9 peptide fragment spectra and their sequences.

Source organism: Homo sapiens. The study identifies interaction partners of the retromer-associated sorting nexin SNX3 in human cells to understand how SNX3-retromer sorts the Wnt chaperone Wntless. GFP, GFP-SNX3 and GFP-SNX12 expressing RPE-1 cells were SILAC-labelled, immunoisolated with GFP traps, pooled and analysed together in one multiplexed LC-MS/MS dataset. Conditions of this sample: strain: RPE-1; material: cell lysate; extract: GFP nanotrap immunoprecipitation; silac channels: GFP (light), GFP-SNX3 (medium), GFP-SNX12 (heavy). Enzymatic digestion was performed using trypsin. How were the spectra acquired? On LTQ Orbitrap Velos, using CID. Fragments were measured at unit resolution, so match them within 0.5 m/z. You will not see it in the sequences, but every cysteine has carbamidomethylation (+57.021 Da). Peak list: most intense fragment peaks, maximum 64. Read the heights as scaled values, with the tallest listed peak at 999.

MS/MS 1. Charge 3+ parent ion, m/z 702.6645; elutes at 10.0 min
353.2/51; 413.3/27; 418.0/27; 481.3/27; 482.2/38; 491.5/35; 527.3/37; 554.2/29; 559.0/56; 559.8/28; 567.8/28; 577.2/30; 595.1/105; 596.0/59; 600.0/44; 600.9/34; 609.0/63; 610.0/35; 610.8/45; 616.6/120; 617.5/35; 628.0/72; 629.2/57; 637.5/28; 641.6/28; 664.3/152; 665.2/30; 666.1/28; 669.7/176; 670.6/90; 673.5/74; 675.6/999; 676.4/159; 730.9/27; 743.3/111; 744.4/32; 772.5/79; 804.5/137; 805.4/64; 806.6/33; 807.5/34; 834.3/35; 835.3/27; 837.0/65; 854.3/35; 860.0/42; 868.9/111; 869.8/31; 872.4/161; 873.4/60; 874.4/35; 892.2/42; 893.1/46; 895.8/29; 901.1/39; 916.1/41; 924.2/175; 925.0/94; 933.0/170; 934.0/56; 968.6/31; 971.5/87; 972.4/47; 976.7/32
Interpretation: QIQESEHM(ox)K(+8)VENSENGSK(+8) [99%]
Organism: Homo sapiens; Precursor neutral mass: 2104.972 Da
Ion assignments:
ion	m/z
y7	743.3
y7 13C	744.4
y14 2+	804.5
y15 2+	868.9
y8	872.4
y8 13C	873.4
y16 2+ or b16 2+	933.0
y9	971.5
y9 13C	972.4

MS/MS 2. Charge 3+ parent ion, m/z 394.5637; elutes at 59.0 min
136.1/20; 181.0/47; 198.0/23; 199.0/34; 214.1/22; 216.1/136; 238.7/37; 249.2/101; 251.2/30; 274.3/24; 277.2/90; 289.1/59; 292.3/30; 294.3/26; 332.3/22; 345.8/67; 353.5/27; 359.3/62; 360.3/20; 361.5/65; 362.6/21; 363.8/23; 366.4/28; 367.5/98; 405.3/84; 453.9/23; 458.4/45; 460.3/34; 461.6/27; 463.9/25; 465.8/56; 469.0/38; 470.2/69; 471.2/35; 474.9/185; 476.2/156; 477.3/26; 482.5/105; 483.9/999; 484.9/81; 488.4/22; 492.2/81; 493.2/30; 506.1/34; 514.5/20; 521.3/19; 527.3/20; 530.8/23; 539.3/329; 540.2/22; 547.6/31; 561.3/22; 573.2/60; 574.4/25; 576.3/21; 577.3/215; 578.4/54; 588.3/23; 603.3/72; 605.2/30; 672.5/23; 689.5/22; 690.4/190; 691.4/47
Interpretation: SQYLLTAIHK(+8) [99%]
Organism: Homo sapiens; Precursor neutral mass: 1180.669 Da
Ion assignments:
ion	m/z
imm(Y)	136.1
b2-NH3	199.0
b2	216.1
y5 2+	289.1
y3	405.3
y8-H2O 2+	474.9
y4	476.2
y4 13C	477.3
y8 2+	483.9
b4	492.2
b4 13C	493.2
y9-H2O 2+ or y9-NH3 2+	539.3
y5	577.3
y5 13C	578.4
b5	605.2
y6	690.4
y6 13C	691.4

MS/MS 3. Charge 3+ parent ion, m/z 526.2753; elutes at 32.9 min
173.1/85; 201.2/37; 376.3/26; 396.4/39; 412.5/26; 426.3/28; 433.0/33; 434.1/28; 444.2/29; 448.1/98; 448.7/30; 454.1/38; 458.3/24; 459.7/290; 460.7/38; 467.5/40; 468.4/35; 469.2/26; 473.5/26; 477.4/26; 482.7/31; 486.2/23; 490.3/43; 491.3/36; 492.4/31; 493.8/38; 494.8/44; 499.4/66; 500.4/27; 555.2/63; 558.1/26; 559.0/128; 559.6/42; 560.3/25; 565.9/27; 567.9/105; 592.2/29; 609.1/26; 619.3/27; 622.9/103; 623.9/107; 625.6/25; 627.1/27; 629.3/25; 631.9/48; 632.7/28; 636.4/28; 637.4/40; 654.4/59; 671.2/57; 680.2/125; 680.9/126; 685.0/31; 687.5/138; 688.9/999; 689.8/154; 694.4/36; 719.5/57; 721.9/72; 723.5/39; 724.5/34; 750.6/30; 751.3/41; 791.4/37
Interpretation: SINQQSGAHVELQR(+10) [99%]
Organism: Homo sapiens; Precursor neutral mass: 1575.804 Da
Ion assignments:
ion	m/z
a2	173.1
b2	201.2
y12 3+	459.7
y10-H2O 2+	559.0
y11-H2O 2+	622.9
b12-H2O 2+	623.9
y5	654.4
y12-H2O 2+ or y12-NH3 2+	680.2
y12 2+	688.9
y6	791.4

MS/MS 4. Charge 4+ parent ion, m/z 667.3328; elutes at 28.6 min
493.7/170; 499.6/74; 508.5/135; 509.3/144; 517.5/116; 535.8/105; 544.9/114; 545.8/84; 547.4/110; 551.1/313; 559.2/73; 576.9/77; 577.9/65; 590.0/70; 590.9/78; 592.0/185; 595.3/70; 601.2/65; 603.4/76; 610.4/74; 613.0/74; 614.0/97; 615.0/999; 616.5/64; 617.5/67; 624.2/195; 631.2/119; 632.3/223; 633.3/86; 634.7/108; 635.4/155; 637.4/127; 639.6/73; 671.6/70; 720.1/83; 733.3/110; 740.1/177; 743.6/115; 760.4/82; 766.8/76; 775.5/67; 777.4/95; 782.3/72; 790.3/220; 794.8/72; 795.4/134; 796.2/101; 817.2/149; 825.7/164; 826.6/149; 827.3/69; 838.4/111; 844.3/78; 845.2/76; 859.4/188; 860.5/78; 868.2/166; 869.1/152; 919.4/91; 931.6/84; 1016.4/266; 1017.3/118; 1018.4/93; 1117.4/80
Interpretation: K(+8)ENSGAAEK(+8)PVTIHATPEGTSEACR(+10) [99%]
Organism: Homo sapiens; Precursor neutral mass: 2665.302 Da
Ion assignments:
ion	m/z
b16 3+	551.1
y10 2+	559.2
b6	595.3
b12 2+	615.0
y5	632.3
y5 13C	633.3
b13 2+	671.6
y13 2+	720.1
y6	733.3
b14 2+	740.1
b15 2+	775.5
b8-H2O	777.4
y7	790.3
b8	795.4
y8	919.4
b9	931.6
y9	1016.4
y9 13C	1017.3
y10	1117.4

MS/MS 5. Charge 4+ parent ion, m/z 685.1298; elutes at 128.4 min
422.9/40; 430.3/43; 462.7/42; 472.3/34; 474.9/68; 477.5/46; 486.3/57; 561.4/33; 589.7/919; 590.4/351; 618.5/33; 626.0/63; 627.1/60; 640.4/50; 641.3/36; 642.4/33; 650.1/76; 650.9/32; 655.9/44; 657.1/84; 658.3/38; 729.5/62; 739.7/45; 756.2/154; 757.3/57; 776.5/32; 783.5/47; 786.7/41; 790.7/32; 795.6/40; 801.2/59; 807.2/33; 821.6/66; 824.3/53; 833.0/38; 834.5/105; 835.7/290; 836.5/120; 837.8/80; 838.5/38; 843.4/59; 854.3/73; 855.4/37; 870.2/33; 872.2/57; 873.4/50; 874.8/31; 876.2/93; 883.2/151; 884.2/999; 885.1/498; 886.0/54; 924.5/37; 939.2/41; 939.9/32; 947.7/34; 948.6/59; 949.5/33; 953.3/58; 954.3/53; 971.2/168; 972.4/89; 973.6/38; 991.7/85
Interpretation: YAHWVVSQPPDTYLK(+4)PLMTELLK(+4) [90%]
Organism: Homo sapiens; Precursor neutral mass: 2736.490 Da
Ion assignments:
ion	m/z
y15 3+	589.7
b5	657.1
b5 13C	658.3
b6	756.2
b6 13C	757.3
y14 2+	835.7
b7	843.4
y15 2+	884.2
b8	971.2
b8 13C	972.4
y17 2+ or b17-H2O 2+	991.7

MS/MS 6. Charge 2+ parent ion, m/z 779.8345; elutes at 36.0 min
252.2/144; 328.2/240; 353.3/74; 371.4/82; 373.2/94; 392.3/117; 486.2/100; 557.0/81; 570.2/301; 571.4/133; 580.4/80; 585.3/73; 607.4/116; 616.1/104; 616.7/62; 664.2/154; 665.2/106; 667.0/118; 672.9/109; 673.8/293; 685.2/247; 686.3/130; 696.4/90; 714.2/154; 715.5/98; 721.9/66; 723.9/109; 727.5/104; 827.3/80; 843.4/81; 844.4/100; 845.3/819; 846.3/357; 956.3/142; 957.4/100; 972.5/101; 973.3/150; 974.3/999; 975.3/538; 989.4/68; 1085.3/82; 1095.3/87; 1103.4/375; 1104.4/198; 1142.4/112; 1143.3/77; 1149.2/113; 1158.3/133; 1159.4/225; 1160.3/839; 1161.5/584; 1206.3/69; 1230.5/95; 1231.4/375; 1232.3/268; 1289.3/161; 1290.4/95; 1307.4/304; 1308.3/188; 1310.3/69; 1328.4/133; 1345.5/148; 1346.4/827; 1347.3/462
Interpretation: LVDAGEECDCGTPK(+8) [99%]
Organism: Homo sapiens; Precursor neutral mass: 1557.654 Da
Ion assignments:
ion	m/z
y2	252.2
b3	328.2
y3	353.3
y5	570.2
b6	585.3
y11 2+	616.1
y12 2+	673.8
y6	685.2
y6 13C	686.3
b7	714.2
y7-H2O	827.3
y7	845.3
y7 13C	846.3
y8-H2O	956.3
y8-H2O 13C	957.4
y8	974.3
y8 13C	975.3
b9	989.4
y9-H2O	1085.3
y9	1103.4
y9 13C	1104.4
y10-H2O	1142.4
b10	1149.2
y10	1160.3
y10 13C	1161.5
b11	1206.3
y11	1231.4
y11 13C	1232.3
b12-H2O	1289.3
b12-H2O 13C	1290.4
b12	1307.4
b12 13C	1308.3
y12-H2O	1328.4
y12	1346.4
y12 13C	1347.3

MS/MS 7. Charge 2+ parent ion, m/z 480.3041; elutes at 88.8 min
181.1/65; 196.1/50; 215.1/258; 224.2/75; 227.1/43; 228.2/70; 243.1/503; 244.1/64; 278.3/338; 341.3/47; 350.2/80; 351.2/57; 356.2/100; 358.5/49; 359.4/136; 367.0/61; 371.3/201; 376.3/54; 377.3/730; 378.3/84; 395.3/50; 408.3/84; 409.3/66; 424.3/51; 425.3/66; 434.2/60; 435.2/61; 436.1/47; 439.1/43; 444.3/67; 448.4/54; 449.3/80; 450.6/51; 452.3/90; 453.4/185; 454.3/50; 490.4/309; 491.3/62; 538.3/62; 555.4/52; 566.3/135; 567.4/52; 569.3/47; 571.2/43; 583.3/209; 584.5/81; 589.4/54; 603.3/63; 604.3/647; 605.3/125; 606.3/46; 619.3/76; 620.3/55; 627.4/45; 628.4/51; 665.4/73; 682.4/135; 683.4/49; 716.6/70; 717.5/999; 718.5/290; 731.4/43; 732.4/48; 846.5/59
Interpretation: LELNIVPR(+6) [99%]
Organism: Homo sapiens; Precursor neutral mass: 958.594 Da
Ion assignments:
ion	m/z
y1	181.1
a2	215.1
b2	243.1
y2	278.3
b3	356.2
y6 2+	359.4
y3	377.3
y3 13C	378.3
b4-H2O	452.3
y4	490.4
y4 13C	491.3
b5-NH3	566.3
b5-NH3 13C	567.4
b5	583.3
y5	604.3
y5 13C	605.3
b6-NH3	665.4
b6	682.4
b6 13C	683.4
y6	717.5
y6 13C	718.5
y7	846.5

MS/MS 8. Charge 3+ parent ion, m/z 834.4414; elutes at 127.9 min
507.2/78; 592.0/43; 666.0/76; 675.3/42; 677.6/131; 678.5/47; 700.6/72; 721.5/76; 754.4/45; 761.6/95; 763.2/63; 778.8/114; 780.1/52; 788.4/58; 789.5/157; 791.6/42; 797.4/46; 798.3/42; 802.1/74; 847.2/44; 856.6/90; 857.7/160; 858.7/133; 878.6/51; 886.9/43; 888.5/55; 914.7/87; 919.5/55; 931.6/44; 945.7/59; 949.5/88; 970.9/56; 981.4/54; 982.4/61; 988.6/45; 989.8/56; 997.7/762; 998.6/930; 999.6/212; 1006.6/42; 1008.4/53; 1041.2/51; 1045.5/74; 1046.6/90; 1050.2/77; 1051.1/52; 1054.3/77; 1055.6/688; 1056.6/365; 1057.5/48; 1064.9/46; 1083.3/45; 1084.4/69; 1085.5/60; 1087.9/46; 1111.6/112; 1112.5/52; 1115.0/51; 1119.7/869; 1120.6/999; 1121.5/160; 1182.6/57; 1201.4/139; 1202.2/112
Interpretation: VYEDPALSAIFLHNNYNYILK(+4) [99%]
Organism: Homo sapiens; Precursor neutral mass: 2500.302 Da
Ion assignments:
ion	m/z
b4	507.2
b6	675.3
y12 2+	778.8
b7	788.4
y14 2+	857.7
y7	931.6
y16 2+	949.5
y17 2+	997.7
y8	1045.5
y18-H2O 2+	1046.6
y18 2+	1055.6
b19 2+	1119.7
y9	1182.6
y20 2+	1201.4

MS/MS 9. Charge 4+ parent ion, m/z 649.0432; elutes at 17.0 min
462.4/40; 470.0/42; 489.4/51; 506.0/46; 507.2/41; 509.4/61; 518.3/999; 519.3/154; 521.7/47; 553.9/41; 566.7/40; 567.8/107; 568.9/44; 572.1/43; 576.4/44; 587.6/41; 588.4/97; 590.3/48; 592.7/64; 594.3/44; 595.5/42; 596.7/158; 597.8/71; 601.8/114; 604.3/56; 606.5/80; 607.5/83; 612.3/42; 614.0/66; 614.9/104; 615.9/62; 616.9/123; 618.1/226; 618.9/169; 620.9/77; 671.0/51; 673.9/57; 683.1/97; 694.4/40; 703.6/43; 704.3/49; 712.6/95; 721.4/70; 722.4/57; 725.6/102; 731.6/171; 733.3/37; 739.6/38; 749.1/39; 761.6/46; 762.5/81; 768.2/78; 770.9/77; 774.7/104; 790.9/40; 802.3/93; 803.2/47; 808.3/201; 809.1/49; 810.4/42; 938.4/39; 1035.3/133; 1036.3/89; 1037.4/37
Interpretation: GNTESK(+8)TDGDDTETVPSEQSHASGK(+8) [99%]
Organism: Homo sapiens; Precursor neutral mass: 2592.144 Da
Ion assignments:
ion	m/z
y10 2+	518.3
y11 2+	567.8
y6	594.3
b12-H2O 2+	606.5
y13 2+	683.1
y21 3+	731.6
y22 3+	774.7
y9	938.4
y10 or b20-H2O 2+	1035.3